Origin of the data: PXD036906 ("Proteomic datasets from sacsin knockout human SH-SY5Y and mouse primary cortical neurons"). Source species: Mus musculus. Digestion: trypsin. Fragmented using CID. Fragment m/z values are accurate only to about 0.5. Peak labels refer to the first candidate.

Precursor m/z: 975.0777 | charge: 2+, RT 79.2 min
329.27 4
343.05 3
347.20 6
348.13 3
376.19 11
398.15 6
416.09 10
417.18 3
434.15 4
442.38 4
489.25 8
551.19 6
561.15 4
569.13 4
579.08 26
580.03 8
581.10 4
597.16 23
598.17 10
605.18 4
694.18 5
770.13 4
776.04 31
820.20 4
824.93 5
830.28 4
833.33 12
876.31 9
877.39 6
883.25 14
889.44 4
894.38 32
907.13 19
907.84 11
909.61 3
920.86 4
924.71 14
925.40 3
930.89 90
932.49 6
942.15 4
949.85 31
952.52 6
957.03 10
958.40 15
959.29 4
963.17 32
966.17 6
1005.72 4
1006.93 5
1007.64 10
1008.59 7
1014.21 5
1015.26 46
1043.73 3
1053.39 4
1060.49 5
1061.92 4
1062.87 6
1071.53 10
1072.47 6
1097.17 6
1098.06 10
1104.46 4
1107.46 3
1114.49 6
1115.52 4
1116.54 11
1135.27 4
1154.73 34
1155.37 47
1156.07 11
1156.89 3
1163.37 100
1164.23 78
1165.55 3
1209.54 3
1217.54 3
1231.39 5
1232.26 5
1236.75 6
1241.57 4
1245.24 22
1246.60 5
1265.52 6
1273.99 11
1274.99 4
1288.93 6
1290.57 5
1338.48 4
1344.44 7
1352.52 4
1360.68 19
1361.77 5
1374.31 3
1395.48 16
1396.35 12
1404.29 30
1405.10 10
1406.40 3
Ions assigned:
* 376.19 = y1
* 889.44 = y6
* 1116.54 = y8
* 329.27 = b1
* 833.33 = b5
* 932.49 = b6
* 1060.49 = b7
* 1043.73 = b7-NH3
Possible peptides:
1. [+229.1629]-VYLLDVQGNITQK[+229.1629]: 0.90
Modifications: a TMT 6/10/11-plex tag on the N-terminus and a TMT 6/10/11-plex tag on K13 | Elemental formula: C83[13C]8H151N19[15N]2O25 | Mass error: +0.5 ppm | Backbone bonds with an ion: 5 of 12 | Protein match: Vacuolar protein sorting-associated protein 41 homolog (Vps41, Q5KU39) | Position in protein: 66-78 | Protein's organism: Mus musculus